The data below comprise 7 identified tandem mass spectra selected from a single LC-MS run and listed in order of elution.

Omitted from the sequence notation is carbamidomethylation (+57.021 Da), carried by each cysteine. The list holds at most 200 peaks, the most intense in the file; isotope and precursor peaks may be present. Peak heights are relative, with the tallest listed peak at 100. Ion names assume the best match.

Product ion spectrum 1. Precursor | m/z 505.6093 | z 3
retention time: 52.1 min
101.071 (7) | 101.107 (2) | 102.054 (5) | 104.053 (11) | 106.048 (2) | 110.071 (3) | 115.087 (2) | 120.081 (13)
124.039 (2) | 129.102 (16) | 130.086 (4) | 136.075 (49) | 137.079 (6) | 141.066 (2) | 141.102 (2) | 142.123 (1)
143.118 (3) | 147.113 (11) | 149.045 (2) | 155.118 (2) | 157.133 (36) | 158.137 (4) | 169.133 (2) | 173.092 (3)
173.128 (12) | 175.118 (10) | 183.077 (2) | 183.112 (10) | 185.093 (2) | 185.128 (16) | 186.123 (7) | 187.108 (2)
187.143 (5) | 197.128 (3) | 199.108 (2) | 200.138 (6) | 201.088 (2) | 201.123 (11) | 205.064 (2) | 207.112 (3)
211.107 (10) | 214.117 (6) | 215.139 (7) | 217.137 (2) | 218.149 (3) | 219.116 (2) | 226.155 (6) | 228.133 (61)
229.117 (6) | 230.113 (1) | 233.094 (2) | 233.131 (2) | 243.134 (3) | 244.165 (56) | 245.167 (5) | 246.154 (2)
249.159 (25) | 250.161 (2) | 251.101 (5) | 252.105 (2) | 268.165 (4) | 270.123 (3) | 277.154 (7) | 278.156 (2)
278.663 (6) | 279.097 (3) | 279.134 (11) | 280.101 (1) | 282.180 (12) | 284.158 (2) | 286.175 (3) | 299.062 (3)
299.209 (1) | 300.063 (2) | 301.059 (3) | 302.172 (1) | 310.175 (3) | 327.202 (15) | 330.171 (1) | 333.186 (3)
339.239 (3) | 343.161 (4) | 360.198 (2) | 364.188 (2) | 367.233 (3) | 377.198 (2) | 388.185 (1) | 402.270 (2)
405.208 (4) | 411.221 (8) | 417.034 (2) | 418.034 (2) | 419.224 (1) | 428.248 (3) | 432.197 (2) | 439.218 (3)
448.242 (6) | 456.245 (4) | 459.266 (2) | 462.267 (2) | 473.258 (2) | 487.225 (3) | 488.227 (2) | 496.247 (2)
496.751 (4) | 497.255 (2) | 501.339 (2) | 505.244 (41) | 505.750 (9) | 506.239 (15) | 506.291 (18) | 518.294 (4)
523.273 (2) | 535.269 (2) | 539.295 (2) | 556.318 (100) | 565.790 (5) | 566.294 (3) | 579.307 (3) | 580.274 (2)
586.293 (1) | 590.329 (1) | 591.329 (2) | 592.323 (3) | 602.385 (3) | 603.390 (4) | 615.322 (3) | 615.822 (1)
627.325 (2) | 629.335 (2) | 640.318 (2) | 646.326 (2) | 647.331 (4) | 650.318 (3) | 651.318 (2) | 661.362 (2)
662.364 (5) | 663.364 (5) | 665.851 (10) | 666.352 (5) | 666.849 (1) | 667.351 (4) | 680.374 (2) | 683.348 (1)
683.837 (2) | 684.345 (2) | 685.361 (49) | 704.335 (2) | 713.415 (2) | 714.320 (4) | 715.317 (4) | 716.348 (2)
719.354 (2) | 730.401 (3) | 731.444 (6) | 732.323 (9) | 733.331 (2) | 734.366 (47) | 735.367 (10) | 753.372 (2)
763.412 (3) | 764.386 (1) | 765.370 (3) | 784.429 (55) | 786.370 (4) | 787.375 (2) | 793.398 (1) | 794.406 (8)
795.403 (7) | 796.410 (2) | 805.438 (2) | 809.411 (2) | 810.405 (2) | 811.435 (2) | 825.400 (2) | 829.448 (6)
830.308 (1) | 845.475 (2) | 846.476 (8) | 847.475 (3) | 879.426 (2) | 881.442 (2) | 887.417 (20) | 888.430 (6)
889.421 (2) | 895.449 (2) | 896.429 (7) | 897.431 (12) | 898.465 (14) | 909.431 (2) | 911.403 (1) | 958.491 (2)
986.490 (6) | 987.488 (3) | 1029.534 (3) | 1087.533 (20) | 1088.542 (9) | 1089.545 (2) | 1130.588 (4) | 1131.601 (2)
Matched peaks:
y1 +K	147.113
y2 +P	244.165
y5 +NRD	629.335
y7 +VT	829.448
y8 +E	958.491
y9 +A	1029.534
y10 +T	1130.588
y10^2	565.790
y11^2 +V	615.322
y12^2 +T	665.851
b2 +AL	185.128
b3 +T	286.175
y1-18	129.102
y1-17	130.086
y2-18	226.155
y7-18	811.435
b3-18	268.165
b4-18	367.233
b12-18^2	627.325
a2	157.133
imm(K)	101.107
imm(E)	102.054
a2 M+1	158.137
y2 M+1	245.167
y10^2 M+1	566.294
y11^2 M+1	615.822
y12^2 M+1	666.352
y12^2 M+2	666.849
y10 M+1	1131.601
Potential peptides: {"ALTVTAEVTNRDPK": "99%"}

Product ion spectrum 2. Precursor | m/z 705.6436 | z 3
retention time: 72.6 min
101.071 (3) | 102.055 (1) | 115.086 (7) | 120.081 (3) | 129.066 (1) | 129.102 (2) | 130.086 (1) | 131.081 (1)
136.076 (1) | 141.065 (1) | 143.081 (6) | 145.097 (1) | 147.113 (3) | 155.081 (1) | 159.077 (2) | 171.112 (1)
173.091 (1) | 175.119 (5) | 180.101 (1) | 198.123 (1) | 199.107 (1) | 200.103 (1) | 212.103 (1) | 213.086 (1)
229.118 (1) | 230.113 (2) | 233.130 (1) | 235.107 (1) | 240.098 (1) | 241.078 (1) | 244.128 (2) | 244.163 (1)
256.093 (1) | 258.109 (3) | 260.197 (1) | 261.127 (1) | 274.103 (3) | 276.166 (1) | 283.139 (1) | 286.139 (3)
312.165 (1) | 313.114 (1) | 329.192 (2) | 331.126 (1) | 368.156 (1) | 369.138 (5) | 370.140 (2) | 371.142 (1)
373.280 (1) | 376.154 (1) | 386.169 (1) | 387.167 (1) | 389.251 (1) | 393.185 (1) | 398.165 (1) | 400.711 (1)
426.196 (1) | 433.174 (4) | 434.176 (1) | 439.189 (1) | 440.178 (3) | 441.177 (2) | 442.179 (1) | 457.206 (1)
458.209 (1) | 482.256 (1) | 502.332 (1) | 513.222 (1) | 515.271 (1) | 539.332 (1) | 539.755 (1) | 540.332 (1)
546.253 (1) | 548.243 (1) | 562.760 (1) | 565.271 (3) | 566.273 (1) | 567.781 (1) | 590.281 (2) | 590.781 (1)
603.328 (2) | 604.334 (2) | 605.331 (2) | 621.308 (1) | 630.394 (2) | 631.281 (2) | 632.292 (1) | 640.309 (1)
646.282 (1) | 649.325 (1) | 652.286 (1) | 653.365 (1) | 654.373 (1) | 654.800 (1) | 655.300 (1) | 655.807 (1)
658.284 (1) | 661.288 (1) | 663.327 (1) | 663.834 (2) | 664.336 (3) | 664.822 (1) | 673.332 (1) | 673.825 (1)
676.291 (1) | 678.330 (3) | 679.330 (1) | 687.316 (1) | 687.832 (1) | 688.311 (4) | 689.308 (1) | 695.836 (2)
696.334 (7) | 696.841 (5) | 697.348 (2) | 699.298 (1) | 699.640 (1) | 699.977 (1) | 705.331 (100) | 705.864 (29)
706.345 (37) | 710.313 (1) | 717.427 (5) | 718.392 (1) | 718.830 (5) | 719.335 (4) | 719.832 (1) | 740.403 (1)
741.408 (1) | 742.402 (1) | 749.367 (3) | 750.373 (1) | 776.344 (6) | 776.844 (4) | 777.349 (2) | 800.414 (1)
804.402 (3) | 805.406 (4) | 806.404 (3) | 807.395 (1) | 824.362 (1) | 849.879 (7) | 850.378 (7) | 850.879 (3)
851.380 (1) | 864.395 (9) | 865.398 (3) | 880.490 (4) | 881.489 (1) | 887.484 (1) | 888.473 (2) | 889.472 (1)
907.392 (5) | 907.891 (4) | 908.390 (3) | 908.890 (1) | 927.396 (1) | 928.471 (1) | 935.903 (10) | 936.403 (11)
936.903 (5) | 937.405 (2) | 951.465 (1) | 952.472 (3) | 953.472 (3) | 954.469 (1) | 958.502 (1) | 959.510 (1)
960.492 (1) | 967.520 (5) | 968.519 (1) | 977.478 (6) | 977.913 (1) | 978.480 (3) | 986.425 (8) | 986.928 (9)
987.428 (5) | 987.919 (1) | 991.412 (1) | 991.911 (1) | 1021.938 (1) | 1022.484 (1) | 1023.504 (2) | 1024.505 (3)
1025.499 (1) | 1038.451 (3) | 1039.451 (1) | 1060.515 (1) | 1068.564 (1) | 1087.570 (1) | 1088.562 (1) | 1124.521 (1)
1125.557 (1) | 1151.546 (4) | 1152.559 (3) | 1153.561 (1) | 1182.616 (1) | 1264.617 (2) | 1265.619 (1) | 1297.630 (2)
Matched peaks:
y1 +R	175.119
y3 +PG	329.192
y4 +W	515.271
y6 +RE	800.414
y6^2	400.711
y8^2 +YD	539.755
y9^2 +T	590.281
y10^2 +E	654.800
y11^2 +Q	718.830
y12^2 +D	776.344
y13^2 +F	849.879
y14^2 +D	907.392
y15^2 +G	935.903
y16^2 +T	986.425
y17^2 +A	1021.938
b2 +AA	143.081
b3 +T	244.128
y3-17	312.165
y10-17^2	646.282
y11-17^2	710.313
y15-17^2	927.396
y16-17^2	977.913
b4-18	283.139
b5-18	398.165
a2	115.086
prec-17^3	699.640
int ATG-18	212.103
int ATG	230.113
int TGD-18	256.093
int TGD	274.103
imm(Q)	101.071
imm(E)	102.055
imm(F)	120.081
imm(Y)	136.076
y9^2 M+1	590.781
y10^2 M+1	655.300
y10^2 M+2	655.807
prec-17^3 M+1	699.977
y11^2 M+1	719.335
y11^2 M+2	719.832
y12^2 M+1	776.844
y12^2 M+2	777.349
y13^2 M+1	850.378
y13^2 M+2	850.879
y13^2 M+3	851.380
y14^2 M+1	907.891
y14^2 M+2	908.390
y14^2 M+3	908.890
y15^2 M+1	936.403
y15^2 M+2	936.903
y15^2 M+3	937.405
y16^2 M+1	986.928
y16^2 M+2	987.428
Potential peptides: {"AATGDFDQETYDREWPGR picked at isotope +1": "99%"}

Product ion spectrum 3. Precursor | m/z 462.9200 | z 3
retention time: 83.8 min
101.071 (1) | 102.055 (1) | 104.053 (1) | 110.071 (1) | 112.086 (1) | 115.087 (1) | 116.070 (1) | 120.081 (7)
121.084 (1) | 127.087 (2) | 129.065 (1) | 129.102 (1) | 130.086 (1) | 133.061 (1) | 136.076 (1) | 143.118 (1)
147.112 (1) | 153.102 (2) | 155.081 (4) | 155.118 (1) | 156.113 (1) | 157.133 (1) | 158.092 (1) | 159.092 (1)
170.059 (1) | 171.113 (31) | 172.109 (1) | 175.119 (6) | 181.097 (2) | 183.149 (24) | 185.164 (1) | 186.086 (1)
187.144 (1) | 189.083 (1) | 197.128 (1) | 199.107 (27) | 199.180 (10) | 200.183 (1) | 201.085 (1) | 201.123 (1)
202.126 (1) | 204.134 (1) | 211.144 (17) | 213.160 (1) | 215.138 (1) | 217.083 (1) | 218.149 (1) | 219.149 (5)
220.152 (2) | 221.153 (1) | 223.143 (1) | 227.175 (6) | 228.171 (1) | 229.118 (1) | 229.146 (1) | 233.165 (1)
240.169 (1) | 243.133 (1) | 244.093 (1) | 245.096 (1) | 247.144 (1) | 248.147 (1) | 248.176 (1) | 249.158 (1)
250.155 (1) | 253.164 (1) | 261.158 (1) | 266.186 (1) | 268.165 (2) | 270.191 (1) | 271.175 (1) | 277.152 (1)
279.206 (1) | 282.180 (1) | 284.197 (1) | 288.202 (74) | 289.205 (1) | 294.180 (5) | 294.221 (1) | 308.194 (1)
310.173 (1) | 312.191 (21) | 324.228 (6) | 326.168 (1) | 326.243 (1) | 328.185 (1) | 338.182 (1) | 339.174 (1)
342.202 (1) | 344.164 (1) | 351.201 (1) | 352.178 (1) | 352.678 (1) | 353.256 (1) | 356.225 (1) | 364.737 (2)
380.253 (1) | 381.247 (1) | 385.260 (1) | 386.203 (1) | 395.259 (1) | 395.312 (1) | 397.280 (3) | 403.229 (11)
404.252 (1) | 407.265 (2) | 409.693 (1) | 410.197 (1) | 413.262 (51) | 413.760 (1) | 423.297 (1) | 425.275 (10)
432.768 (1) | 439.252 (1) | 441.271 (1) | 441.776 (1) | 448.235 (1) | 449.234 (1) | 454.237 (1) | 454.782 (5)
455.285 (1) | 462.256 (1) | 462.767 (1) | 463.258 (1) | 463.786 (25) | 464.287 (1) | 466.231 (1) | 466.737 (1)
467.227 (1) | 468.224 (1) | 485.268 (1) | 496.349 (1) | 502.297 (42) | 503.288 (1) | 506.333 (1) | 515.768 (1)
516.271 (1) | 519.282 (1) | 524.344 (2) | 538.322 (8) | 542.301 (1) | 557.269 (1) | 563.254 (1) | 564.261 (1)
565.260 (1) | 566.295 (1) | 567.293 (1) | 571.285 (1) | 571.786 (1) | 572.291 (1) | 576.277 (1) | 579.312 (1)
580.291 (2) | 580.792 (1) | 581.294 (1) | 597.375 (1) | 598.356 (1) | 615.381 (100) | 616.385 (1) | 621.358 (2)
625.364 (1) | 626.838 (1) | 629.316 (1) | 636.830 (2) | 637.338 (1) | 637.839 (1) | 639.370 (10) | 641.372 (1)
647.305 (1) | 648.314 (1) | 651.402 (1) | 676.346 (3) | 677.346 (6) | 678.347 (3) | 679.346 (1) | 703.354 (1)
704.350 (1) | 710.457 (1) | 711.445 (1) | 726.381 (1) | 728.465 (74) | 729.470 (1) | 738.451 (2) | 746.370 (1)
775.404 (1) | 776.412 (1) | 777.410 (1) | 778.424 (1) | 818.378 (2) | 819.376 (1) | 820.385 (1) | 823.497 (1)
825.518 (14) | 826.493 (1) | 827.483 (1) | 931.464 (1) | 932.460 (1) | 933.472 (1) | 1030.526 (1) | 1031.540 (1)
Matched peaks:
y1 +R	175.119
y2 +Y	338.182
y3 +E	467.227
y4 +V	566.295
y5 +H	703.354
y5^2	352.178
y6 +D	818.378
y6^2	409.693
y7 +L	931.464
y7^2	466.231
y8 +V	1030.526
y8^2	515.768
y9^2 +E	580.291
y10^2 +L	636.830
b2 +IL	227.175
y1-17	158.092
y9-18^2	571.285
a2	199.180
imm(E)	102.055
imm(H)	110.071
imm(R-17)	112.086
imm(Y)	136.076
a2 M+1	200.183
y5^2 M+1	352.678
y6^2 M+1	410.197
y7^2 M+1	466.737
y8^2 M+1	516.271
y4 M+1	567.293
y9-18^2 M+1	571.786
y9-18^2 M+2	572.291
y9^2 M+1	580.792
y9^2 M+2	581.294
y6 M+1	819.376
y6 M+2	820.385
y7 M+1	932.460
Potential peptides: {"ILEVLDHVEYR picked at isotope +1": "90%"}

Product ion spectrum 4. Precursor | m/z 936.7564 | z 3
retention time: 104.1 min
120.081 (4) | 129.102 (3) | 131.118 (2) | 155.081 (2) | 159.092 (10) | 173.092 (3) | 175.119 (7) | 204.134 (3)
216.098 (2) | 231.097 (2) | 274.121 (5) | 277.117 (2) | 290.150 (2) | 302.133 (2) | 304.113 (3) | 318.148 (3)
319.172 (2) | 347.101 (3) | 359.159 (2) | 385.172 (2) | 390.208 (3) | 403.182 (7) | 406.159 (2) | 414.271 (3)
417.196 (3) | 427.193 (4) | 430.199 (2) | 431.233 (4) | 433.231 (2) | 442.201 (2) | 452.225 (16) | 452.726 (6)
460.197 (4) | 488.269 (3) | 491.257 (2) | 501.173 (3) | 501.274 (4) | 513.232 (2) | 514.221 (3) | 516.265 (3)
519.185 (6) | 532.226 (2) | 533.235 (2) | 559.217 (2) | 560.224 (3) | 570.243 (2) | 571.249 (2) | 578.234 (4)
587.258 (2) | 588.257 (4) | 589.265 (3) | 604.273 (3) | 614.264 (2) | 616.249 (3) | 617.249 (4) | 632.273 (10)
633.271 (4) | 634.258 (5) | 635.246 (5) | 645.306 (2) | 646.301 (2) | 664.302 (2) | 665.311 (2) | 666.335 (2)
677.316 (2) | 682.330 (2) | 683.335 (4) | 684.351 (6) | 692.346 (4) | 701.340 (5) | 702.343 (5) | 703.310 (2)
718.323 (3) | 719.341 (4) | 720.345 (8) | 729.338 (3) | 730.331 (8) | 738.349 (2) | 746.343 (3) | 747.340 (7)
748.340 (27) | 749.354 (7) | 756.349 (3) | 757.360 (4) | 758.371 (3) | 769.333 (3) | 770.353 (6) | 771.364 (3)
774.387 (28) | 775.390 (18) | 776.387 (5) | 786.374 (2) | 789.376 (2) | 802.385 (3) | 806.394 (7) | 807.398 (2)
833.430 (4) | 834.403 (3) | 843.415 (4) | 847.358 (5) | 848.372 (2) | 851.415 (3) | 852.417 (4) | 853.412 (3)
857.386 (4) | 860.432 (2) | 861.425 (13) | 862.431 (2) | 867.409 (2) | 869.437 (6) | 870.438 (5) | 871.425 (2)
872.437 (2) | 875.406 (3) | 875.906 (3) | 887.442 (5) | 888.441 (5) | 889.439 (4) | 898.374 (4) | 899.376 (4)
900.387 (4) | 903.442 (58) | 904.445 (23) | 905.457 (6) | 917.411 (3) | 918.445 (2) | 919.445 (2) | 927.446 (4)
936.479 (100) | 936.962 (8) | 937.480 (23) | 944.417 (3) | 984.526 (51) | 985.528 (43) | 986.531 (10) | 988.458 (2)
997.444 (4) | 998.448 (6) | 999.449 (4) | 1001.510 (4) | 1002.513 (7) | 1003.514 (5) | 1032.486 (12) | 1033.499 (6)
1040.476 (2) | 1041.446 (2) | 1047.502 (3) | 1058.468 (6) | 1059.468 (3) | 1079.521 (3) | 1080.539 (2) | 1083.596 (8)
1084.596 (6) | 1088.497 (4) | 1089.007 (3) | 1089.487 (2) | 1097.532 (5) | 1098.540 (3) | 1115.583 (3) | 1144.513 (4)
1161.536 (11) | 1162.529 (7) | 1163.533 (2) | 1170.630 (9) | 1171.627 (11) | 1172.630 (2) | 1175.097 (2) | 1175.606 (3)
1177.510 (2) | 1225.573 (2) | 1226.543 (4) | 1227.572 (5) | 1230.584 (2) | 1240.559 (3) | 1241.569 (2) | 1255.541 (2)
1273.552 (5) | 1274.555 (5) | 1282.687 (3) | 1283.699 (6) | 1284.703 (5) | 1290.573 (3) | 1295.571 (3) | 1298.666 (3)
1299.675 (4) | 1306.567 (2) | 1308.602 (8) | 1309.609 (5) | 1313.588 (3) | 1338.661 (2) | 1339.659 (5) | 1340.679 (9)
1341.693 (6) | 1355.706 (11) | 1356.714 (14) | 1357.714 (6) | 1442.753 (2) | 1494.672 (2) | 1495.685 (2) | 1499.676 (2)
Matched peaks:
y1 +R	175.119
y4 +NAA	431.233
y7 +GGF	692.346
y8 +G	749.354
y9 +G	806.394
y10 +P	903.442
y10^2	452.225
y11 +E	1032.486
y12 +E	1161.536
y13 +F	1308.602
y14 +W	1494.672
y17^2 +PGT	875.406
y22^2	1088.497
b2 +IC	274.121
b6	632.273
b7 +P	729.338
b9 +GA	857.386
b10 +S	944.417
b11 +N	1058.468
b14 +PGT	1313.588
b15 +W	1499.676
y9-17	789.376
y12-17	1144.513
y13-18	1290.573
y13-17^2	646.301
b6-18	614.264
b11-17	1041.446
b14-18	1295.571
a6	604.273
int GAS	216.098
int ETA	302.133
int CGE	347.101
int GETA	359.159
int FEE	406.159
int PGASN	427.193
int PGTWFE	718.323
imm(F)	120.081
imm(W)	159.092
y10^2 M+1	452.726
b6 M+1	633.271
y9 M+1	807.398
y17^2 M+1	875.906
y10 M+1	904.445
b11 M+1	1059.468
y22^2 M+1	1089.007
y13 M+1	1309.609
y14 M+1	1495.685
Potential peptides: {"ICGETAPGASNPGTWFEEPGGGGFNAAR picked at isotope +1": "99%"}

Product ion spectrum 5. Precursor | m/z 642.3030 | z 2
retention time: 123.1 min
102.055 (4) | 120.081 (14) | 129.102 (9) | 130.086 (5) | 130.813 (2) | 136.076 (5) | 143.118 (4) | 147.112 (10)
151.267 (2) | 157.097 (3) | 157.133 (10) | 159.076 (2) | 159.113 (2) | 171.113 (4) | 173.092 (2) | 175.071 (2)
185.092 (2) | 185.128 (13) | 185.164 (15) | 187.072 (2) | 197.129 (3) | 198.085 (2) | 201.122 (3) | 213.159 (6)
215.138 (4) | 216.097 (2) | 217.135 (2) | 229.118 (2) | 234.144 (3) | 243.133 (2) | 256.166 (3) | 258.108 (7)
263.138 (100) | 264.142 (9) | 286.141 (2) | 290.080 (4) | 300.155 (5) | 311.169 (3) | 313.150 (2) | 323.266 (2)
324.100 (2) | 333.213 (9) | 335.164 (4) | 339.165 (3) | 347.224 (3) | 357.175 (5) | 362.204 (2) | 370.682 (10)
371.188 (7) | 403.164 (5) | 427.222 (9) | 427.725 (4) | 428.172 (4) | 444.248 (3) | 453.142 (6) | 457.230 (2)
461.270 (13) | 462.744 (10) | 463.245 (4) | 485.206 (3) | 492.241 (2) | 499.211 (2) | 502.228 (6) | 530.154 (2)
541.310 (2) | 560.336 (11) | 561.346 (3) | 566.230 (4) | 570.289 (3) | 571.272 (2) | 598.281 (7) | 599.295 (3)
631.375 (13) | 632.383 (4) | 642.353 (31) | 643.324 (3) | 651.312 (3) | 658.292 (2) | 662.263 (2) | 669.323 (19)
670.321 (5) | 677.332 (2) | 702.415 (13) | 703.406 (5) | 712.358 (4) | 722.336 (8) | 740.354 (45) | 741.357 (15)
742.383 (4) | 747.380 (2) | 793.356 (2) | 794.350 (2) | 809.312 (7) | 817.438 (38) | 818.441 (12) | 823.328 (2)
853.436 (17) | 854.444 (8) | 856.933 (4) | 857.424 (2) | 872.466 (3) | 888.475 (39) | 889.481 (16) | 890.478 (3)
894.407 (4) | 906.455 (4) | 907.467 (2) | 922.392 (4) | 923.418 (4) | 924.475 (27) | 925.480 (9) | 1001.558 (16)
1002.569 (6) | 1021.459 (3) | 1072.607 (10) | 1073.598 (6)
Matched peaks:
y2 +PF	263.138
y3 +V	362.204
b3 +EAG	258.108
b4 +V	357.175
b7 +YCE	809.312
b8 +I	922.392
b9 +V	1021.459
b4-18	339.165
b5-18	502.228
b6-18	662.263
a1	102.055
a2	173.092
int CEI	403.164
int YCE	453.142
int YCEI	566.230
imm(F)	120.081
imm(Y)	136.076
y2 M+1	264.142
Potential peptides: {"EAGVYCEIVPF": "98%"}

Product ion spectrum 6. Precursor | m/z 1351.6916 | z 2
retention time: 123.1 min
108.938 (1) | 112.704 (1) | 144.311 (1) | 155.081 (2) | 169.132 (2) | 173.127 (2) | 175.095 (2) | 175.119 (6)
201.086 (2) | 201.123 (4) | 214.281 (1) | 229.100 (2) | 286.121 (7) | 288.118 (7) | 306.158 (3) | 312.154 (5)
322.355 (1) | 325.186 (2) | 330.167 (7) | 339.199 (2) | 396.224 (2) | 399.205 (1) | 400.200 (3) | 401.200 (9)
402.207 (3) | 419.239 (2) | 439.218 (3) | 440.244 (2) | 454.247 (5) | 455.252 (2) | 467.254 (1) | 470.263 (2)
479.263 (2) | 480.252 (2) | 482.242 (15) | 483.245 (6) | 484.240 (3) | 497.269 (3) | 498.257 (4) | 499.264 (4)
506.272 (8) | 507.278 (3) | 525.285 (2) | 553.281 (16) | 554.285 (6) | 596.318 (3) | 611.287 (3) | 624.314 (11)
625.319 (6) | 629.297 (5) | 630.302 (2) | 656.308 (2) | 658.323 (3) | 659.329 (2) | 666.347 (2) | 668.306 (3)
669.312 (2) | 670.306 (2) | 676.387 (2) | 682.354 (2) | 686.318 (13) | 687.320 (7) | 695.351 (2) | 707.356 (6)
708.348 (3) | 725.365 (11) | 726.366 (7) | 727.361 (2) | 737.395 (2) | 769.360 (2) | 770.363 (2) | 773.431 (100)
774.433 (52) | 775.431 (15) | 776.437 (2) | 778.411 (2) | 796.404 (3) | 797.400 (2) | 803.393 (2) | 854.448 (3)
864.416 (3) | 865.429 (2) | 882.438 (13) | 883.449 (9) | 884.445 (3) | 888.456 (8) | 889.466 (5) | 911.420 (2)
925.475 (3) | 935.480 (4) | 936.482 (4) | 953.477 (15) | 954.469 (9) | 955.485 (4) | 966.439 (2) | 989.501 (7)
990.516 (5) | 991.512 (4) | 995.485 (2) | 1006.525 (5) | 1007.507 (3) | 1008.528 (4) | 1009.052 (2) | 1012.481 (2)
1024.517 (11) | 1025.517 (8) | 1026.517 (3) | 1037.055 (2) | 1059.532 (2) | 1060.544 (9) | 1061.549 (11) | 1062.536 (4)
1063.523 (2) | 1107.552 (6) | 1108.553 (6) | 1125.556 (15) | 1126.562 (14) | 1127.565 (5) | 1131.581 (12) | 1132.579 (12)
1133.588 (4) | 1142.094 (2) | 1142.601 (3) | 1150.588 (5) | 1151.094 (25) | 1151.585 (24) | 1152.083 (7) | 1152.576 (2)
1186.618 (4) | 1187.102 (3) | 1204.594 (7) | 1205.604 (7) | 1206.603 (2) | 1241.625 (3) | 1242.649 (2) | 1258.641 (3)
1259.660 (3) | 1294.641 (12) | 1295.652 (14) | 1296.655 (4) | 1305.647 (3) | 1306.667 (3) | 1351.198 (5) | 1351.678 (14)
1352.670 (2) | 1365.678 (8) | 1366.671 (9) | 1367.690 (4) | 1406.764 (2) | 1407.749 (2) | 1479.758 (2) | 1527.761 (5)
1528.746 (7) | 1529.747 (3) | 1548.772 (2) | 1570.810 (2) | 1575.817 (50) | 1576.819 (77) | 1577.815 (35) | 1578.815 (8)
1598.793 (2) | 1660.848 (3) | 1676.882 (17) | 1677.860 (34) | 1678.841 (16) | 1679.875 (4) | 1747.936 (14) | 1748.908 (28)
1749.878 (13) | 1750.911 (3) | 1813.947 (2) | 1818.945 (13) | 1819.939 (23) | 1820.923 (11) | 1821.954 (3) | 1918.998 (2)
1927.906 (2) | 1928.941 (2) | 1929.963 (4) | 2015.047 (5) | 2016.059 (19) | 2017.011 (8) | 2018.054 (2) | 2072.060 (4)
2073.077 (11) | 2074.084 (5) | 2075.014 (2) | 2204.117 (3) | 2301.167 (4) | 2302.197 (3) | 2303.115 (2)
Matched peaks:
y1 +R	175.119
y2 +M	306.158
y3 +L	419.239
y4 +S	506.272
y6 +GL	676.387
y7 +P	773.431
y8 +D	888.456
y9 +T	989.501
y10 +A	1060.544
y11 +A	1131.581
y12 +Y	1294.641
y13 +A	1365.678
y15 +PL	1575.817
y16 +T	1676.882
y18 +AA	1818.945
y20 +PV	2015.047
y21 +G	2072.060
y23^2 +PM	1150.588
b2 +LS	201.123
b3 +E	330.167
b4 +A	401.200
b5 +P	498.257
b6 +M	629.297
b7 +G	686.318
b9 +PV	882.438
b10 +A	953.477
b11 +A	1024.517
b12 +T	1125.556
y23-17^2	1142.094
y25-18^2	1241.625
b3-18	312.154
b5-18	480.252
b6-18	611.287
b7-18	668.306
b9-18	864.416
b10-18	935.480
b12-18	1107.552
b13-18	1204.594
a2	173.127
a5	470.263
a7	658.323
a9	854.448
a10	925.475
int GP	155.081
int EA	201.086
int PM	229.100
int PMG	286.121
int SEA	288.118
int GPVA	325.186
int PVAA	339.199
int PMGPV	482.242
int PMGPVA	553.281
b4 M+1	402.207
int PMGPV M+1	483.245
y4 M+1	507.278
int PMGPVA M+1	554.285
b6 M+1	630.302
a7 M+1	659.329
b7-18 M+1	669.312
b7 M+1	687.320
y7 M+1	774.433
y7 M+2	775.431
y7 M+3	776.437
b9 M+1	883.449
b9 M+2	884.445
y8 M+1	889.466
b10-18 M+1	936.482
b11 M+1	1025.517
b11 M+2	1026.517
y10 M+1	1061.549
b12-18 M+1	1108.553
b12 M+1	1126.562
b12 M+2	1127.565
y11 M+1	1132.579
y11 M+2	1133.588
y23-17^2 M+1	1142.601
y23^2 M+1	1151.094
b13-18 M+1	1205.604
b13-18 M+2	1206.603
y12 M+1	1295.652
y12 M+2	1296.655
y13 M+1	1366.671
y15 M+1	1576.819
y15 M+2	1577.815
y15 M+3	1578.815
y18 M+1	1819.939
y20 M+1	2016.059
y21 M+1	2073.077
y21 M+2	2074.084
Potential peptides: {"LSEAPMGPVAATPLAYAATDPGLSLMR picked at isotope +2": "99%"}

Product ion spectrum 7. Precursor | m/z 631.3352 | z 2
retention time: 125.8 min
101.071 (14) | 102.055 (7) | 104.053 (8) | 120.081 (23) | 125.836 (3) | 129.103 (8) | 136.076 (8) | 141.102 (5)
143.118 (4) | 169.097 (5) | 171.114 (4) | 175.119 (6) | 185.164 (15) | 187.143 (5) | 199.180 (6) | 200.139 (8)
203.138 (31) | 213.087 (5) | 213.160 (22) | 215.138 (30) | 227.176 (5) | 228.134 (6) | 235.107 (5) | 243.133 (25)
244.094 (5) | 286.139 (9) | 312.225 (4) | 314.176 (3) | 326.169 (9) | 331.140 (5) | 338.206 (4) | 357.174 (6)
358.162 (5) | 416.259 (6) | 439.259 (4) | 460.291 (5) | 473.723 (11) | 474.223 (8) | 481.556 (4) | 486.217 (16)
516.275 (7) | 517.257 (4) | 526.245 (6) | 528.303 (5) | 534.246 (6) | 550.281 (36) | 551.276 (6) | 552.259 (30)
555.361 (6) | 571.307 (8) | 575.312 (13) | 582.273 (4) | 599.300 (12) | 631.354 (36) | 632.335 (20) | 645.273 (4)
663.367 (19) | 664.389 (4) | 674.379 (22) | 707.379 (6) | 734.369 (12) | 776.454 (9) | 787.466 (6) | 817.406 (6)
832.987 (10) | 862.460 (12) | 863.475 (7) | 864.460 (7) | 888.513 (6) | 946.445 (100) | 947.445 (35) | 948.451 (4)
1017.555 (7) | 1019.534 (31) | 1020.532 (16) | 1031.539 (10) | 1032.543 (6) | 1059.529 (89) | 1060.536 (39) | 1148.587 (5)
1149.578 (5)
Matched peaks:
y2 +IA	203.138
y5 +PD(na)I	550.281
y6 +I	663.367
y7 +I	776.454
y9 +DQ	1019.534
y10 +E	1148.587
b2 +LE	243.133
b3 +D	358.162
b4 +Q	486.217
b5 +I	599.300
b8 +IPD(na)	946.445
b9 +I	1059.529
b5-17	582.273
a2	215.138
a5	571.307
a9	1031.539
int II-28	199.180
int II	227.176
int DQ	244.094
int DQI	357.174
imm(Q)	101.071
imm(E)	102.055
b8 M+1	947.445
b8 M+2	948.451
y9 M+1	1020.532
a9 M+1	1032.543
b9 M+1	1060.536
Potential peptides: {"LEDQIIPDIIA plus a sodium ion in place of a proton (+21.982 Da), site not determined": "90%"}

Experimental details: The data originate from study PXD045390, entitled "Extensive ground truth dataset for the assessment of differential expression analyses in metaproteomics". Proteolysis: trypsin. Data were collected with HCD fragmentation on Orbitrap Exploris 480.